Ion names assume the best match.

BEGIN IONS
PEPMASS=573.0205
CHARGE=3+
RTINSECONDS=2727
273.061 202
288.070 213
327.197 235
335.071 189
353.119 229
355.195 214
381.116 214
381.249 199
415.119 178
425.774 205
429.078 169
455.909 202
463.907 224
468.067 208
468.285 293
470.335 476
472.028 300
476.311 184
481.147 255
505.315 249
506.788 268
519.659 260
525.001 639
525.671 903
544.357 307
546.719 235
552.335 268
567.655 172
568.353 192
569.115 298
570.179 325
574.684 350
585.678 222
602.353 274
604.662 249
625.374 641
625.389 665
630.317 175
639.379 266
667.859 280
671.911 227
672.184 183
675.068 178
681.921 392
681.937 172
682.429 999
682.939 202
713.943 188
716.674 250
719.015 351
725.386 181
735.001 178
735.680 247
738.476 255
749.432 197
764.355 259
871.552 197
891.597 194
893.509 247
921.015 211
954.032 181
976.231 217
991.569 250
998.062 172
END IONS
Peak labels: y4+ (470.34) | y6+ (682.43) | y8++ (476.31) | y11++ (625.39) | y12++ (681.92) | y13++ (738.48) | y14+++ (525.00) | b4+ (355.20) | b5+ (468.29) | b8-NH3+ (749.43)
Likeliest peptide: SGPLLQLGRLPDPLLK
P(correct): 90%
Elemental formula: C79H137N21O21
Precursor mass error: +5.7 ppm
Share of listed intensity explained: 24%
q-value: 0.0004
Protein: Lysosomal acid lipase/cholesteryl ester hydrolase (Lipa, Q9Z0M5)
Residues: 208-223

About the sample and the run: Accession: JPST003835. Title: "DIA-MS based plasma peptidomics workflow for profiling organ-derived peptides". The analysed material came from Mus musculus. The sample: material: liver; extract: endogenous peptide extract. Digestion protocol: none (no protease). Measurements were performed with timsTOF HT as the instrument.